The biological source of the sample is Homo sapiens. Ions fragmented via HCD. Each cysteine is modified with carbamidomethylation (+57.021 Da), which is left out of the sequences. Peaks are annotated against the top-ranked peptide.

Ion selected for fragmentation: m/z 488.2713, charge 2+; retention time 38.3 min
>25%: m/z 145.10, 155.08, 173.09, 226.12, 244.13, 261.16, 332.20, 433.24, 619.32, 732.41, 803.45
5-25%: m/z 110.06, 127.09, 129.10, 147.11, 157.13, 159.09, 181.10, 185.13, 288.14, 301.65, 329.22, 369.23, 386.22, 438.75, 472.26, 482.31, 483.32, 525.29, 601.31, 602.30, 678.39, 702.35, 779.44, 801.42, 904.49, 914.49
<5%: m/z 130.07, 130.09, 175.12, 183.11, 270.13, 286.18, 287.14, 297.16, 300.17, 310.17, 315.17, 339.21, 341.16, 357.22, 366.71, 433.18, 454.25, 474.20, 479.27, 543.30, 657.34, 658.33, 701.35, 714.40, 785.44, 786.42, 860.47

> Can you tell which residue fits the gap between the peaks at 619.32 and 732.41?
Observed 113.09, residue mass 113.08, matched to leucine or isoleucine (L/I).

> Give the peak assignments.
- 147.11: y_1 +K
- 261.16: y_2 +N
- 332.20: y_3 +A
- 433.24: y_4 +T
- 619.32: y_5 +W
- 310.17: y_5^2+
- 732.41: y_6 +L
- 366.71: y_6^2+
- 803.45: y_7 +A
- 904.49: y_8 +T
- 173.09: b_2 +AT
- 244.13: b_3 +A
- 357.22: b_4 +L
- 543.30: b_5 +W
- 129.10: y_1-H2O
- 130.09: y_1-NH3
- 315.17: y_3-NH3
- 601.31: y_5-H2O
- 602.30: y_5-NH3
- 301.65: y_5-NH3^2+
- 714.40: y_6-H2O
- 785.44: y_7-H2O
- 786.42: y_7-NH3
- 155.08: b_2-H2O
- 226.12: b_3-H2O
- 339.21: b_4-H2O
- 525.29: b_5-H2O
- 145.10: a_2
- 329.22: a_4
- 479.27: parent-H2O^2+
- 157.13: AL-CO internal
- 185.13: AL internal
- 270.13: WT-H2O internal
- 286.18: TAL internal
- 287.14: TAN internal
- 288.14: WT internal
- 300.17: LW internal
- 472.26: TALW internal
- 159.09: imm W

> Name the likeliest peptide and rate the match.
ATALWTANK (confidence 99%)

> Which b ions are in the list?
b2, b3, b4 and b5.